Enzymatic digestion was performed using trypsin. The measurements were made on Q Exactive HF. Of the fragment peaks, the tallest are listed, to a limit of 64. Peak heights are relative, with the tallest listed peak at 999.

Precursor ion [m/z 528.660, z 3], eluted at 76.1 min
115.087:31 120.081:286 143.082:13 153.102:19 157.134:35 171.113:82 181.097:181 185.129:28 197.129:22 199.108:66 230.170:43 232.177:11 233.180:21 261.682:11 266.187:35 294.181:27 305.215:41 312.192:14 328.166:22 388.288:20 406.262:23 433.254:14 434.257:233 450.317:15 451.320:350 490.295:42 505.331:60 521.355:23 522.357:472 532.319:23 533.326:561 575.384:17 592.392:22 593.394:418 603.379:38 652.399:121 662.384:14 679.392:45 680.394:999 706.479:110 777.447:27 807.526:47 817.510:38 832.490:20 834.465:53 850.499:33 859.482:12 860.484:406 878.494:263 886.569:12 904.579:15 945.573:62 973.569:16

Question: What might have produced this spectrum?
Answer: (tmtpro)-EVFPTLAAK(tmtpro) (secure, 99%)

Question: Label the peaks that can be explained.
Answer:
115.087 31 internal AA-CO
120.081 286 imm. F
143.082 13 internal AA
153.102 19 ?
157.134 35 internal LA-CO
171.113 82 internal PT-CO
181.097 181 internal PT-H2O
185.129 28 internal LA
197.129 22 ?
199.108 66 internal PT
230.170 43 ?
232.177 11 ?
233.180 21 ?
261.682 11 y2++
266.187 35 ?
294.181 27 internal PTL-H2O
305.215 41 intact tag
312.192 14 internal PTL
328.166 22 ?
388.288 20 ?
406.262 23 a1
433.254 14 ?
434.257 233 b1
450.317 15 ?
451.320 350 y1
490.295 42 ?
505.331 60 a2
521.355 23 ?
522.357 472 y2
532.319 23 ?
533.326 561 b2
575.384 17 y3-H2O
592.392 22 ?
593.394 418 y3
603.379 38 ?
652.399 121 a3
662.384 14 b3-H2O
679.392 45 ?
680.394 999 b3
706.479 110 y4
777.447 27 b4
807.526 47 y5
817.510 38 ?
832.490 20 ?
834.465 53 ?
850.499 33 a5
859.482 12 ?
860.484 406 b5-H2O
878.494 263 b5
886.569 12 y6-H2O
904.579 15 y6
945.573 62 ?
973.569 16 b6-H2O